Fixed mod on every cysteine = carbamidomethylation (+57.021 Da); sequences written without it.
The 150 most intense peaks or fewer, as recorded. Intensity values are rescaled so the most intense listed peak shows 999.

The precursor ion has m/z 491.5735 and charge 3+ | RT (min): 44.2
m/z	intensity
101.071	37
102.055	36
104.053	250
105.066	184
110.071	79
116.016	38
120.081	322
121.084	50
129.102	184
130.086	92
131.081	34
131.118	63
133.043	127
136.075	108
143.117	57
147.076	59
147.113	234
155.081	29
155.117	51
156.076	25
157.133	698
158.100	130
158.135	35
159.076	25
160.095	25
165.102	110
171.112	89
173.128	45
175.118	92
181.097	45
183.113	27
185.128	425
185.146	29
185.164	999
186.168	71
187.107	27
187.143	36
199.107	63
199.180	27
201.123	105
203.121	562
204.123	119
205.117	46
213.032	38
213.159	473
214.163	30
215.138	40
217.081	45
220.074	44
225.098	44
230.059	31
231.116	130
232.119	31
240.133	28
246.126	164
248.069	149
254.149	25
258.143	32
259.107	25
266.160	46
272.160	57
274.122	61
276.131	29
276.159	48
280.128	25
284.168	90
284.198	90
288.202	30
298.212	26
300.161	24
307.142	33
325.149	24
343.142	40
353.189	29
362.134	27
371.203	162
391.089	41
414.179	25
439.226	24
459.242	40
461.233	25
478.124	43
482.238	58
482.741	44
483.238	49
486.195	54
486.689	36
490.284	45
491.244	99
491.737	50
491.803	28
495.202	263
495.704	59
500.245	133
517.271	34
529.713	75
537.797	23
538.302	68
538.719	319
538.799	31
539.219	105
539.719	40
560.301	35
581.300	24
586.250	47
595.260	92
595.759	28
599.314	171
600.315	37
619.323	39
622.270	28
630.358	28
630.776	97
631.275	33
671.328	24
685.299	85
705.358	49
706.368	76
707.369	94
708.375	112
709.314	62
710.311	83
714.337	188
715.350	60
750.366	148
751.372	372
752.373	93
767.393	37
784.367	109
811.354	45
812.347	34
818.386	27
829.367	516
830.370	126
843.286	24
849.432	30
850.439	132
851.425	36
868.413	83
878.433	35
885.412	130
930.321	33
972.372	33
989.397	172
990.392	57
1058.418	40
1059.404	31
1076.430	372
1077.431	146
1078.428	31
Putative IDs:
1) VLALSCN[Deamidated]DVESHK (almost certain)
Modifications: deamidation on N7; Matched intensity: 57%; Protein's organism: Marchantia polymorpha; Measured neutral mass: 1471.699 Da; Order taken from the database: V1-L2
Fragment assignments: [(185.16, "a(2)"), (157.13, "internal LA-CO"), (829.37, "y(7)"), (213.16, "b(2)"), (185.13, "internal LA"), (1076.43, "y(9)"), (538.72, "y(9)^2"), (495.20, "y(8)^2"), (147.11, "y(1)"), (714.34, "y(6)"), (129.10, "y(1)-H2O"), (989.40, "y(8)"), (599.31, "y(5)"), (371.20, "y(3)"), (248.07, "internal SC"), (1077.43, "y(9) M+1"), (500.25, "y(4)"), (133.04, "C(cam) immonium"), (830.37, "y(7) M+1"), (201.12, "internal LS"), (539.22, "y(9)^2 M+1"), (630.78, "y(11)^2"), (130.09, "y(1)-NH3"), (595.26, "y(10)^2"), (284.17, "y(2)"), (284.20, "b(3)"), (110.07, "H immonium"), (529.71, "y(9)-H2O^2"), (186.17, "a(2) M+1"), (495.70, "y(8)^2 M+1"), (482.24, "y(4)-H2O"), (990.39, "y(8) M+1"), (272.16, "internal ALS"), (486.20, "y(8)-H2O^2"), (586.25, "y(10)-H2O^2"), (266.16, "y(2)-H2O"), (173.13, "internal LS-CO"), (811.35, "y(7)-H2O"), (217.08, "internal ES"), (225.10, "internal SH"), (220.07, "internal SC-CO"), (478.12, "internal SCN[Deamidated]D"), (391.09, "internal CN[Deamidated]D"), (539.72, "y(9)^2 M+2"), (1058.42, "y(9)-H2O"), (600.32, "y(5) M+1"), (102.06, "E immonium"), (486.69, "y(8)-NH3^2"), (158.14, "internal LA-CO M+1"), (812.35, "y(7)-NH3"), (631.28, "y(11)^2 M+1"), (972.37, "y(8)-NH3"), (1059.40, "y(9)-NH3"), (1078.43, "y(9) M+2"), (230.06, "internal SC-H2O"), (214.16, "b(2) M+1"), (353.19, "y(3)-H2O"), (622.27, "y(11)-NH3^2"), (595.76, "y(10)^2 M+1"), (183.11, "internal LS-H2O"), (298.21, "internal LAL"), (254.15, "internal ALS-H2O"), (581.30, "y(5)-H2O"), (300.16, "y(5)^2")]

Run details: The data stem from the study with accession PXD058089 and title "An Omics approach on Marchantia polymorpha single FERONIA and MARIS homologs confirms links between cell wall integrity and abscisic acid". The biological material was derived from Marchantia polymorpha. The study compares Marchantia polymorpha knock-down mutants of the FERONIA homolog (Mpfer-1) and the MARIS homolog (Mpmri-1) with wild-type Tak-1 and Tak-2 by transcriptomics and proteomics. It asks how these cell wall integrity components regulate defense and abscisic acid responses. Sample conditions: run type: fraction series; material: thallus with rhizoids; pooled conditions: Tak-1, Tak-2, Mpfer-1, Mpmri-1; extract: strong cation exchange fractionation; fraction: SCX fraction 6. Digestion was done with trypsin. Instrument and fragmentation method: Q Exactive Plus, HCD.